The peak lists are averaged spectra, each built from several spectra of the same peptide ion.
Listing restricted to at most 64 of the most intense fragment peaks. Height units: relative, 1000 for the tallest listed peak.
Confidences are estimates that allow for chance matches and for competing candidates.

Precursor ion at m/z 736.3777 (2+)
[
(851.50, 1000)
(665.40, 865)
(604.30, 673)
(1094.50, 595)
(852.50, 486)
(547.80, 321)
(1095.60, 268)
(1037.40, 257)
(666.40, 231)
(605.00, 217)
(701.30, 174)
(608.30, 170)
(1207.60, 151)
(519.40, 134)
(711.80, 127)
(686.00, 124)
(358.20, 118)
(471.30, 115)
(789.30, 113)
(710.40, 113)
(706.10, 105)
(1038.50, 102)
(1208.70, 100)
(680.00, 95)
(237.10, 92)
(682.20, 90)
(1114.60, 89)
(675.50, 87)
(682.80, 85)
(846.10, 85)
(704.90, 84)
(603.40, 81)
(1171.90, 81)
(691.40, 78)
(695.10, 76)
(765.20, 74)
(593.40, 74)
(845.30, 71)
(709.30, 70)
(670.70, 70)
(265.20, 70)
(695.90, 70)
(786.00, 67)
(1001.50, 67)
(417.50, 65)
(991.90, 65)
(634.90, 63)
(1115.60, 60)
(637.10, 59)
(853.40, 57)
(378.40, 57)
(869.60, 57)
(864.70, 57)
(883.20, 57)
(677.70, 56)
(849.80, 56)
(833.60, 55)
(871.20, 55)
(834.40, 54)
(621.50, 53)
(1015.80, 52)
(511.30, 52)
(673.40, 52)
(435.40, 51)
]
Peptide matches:
1. TYLGWWGHLGGPK | 99%
PTMs: none | Formula: C72H98N18O16 | Calculated monoisotopic mass: 1470.7408 Da | Backbone bonds with an ion: 9 of 12 | Organism: Schizosaccharomyces pombe | Residues whose order the peaks leave open: G10-K13
Peak labels:
237.10,a2
265.20,b2
358.20,y4
471.30,y5
519.40,y9^2
547.80,y10^2
593.40,a5
603.40,b5-H2O
604.30,y11^2
608.30,y6
665.40,y7
666.40,y7 13C
686.00,y12^2
789.30,b6-H2O
851.50,y8
852.50,y8 13C
1001.50,b8
1037.40,y9
1038.50,y9 13C
1094.50,y10
1095.60,y10 13C
1114.60,b9
1115.60,b9 13C
1207.60,y11
1208.70,y11 13C

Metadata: Sample organism: Schizosaccharomyces pombe. Ion dissociation was performed by CID. Fragment tolerance: 0.5 m/z.